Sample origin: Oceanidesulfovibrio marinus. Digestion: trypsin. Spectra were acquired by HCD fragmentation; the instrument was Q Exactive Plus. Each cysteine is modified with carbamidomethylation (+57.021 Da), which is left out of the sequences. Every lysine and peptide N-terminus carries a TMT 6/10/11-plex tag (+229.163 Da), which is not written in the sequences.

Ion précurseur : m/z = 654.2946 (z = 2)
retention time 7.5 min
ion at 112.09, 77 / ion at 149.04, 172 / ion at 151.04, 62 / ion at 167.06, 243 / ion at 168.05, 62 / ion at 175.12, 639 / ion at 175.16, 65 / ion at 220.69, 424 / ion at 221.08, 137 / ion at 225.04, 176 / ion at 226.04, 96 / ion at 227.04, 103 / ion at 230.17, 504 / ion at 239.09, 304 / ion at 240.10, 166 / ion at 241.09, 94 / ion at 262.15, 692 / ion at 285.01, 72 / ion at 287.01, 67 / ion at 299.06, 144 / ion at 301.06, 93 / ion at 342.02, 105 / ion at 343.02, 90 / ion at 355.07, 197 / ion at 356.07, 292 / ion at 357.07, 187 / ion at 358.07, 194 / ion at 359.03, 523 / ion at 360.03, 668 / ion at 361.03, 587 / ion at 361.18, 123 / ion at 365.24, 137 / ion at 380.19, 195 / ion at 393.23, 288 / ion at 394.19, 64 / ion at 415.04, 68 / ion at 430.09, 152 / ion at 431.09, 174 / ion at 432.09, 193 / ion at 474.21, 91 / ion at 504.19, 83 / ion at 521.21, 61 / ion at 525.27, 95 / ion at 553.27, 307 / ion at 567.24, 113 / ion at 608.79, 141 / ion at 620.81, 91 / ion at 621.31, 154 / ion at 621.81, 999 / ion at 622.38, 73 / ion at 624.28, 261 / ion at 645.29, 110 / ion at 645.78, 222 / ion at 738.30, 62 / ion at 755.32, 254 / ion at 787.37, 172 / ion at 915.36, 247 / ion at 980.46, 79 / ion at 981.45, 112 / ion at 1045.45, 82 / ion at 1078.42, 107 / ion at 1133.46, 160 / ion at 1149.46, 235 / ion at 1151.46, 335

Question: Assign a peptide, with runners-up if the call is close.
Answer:
#1 YCPHCGER (0.95)

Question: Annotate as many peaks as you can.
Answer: 175.12 -> y1, 361.18 -> y3, 521.21 -> y4, 755.32 -> y6, 915.36 -> y7, 393.23 -> b1, 553.27 -> b2, 787.37 -> b4, 394.19 -> b4^2+, 474.21 -> b5^2+, 1133.46 -> b7, 567.24 -> b7^2+, 504.19 -> y4-NH3, 738.30 -> y6-NH3, 365.24 -> a1, 525.27 -> a2, 645.29 -> prec-H2O^2+, 645.78 -> prec-NH3^2+, 112.09 -> R-NH3 immonium, 230.17 -> tag ion

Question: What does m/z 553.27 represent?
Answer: For m/z 553.27, the assignment is b2: the first 2 residues (YC), charge 1+.